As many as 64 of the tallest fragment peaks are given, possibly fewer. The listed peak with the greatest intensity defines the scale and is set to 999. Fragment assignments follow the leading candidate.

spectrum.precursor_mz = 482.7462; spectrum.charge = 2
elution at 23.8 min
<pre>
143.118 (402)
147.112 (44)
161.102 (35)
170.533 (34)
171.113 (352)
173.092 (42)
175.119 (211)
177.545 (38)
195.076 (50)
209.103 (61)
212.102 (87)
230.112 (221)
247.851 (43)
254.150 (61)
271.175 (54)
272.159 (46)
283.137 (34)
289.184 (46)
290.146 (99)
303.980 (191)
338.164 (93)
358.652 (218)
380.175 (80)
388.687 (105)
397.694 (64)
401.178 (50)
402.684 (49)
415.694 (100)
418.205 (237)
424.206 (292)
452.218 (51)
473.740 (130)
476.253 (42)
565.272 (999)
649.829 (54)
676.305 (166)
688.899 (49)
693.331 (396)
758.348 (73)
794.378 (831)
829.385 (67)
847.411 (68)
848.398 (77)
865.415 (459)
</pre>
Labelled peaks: a(2) at 143.12, b(2) at 171.11, int(AT) at 173.09, y(1) at 175.12, int(TQ-H2O) at 212.10, int(TQ) at 230.11, b(3)-H2O at 254.15, b(3) at 272.16, y(4)^2 at 283.14, y(2) at 290.15, y(5)-H2O^2 at 338.16, y(6)-H2O^2 at 388.69, y(6)^2 at 397.69, y(3)-NH3 at 401.18, y(3) at 418.21, y(7)-H2O^2 at 424.21, p-H2O^2 at 473.74, y(4) at 565.27, y(5)-NH3 at 676.31, y(5) at 693.33, y(6) at 794.38, y(7)-H2O at 847.41, y(7) at 865.42
Leading candidate: VATQFQDR
Estimated confidence: secure, 99%
Formula: C41H65N13O14
Monoisotopic mass: 963.4774 Da
Intensity explained: 79%
Species: Danio rerio
Precursor neutral mass: 963.478 Da
Residues whose order the peaks leave open: none

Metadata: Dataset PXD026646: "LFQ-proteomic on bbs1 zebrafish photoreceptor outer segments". The sample comes from Danio rerio. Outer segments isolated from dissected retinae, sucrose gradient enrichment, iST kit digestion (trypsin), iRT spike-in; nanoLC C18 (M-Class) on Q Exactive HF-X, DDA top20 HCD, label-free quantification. Sample conditions: material: photoreceptor outer segments (retina); genotype: bbs1 knockout; time: adult, 5 months; extract: sucrose gradient enriched outer segments. Peptides were produced with trypsin as the protease. Peptide fragmentation: HCD.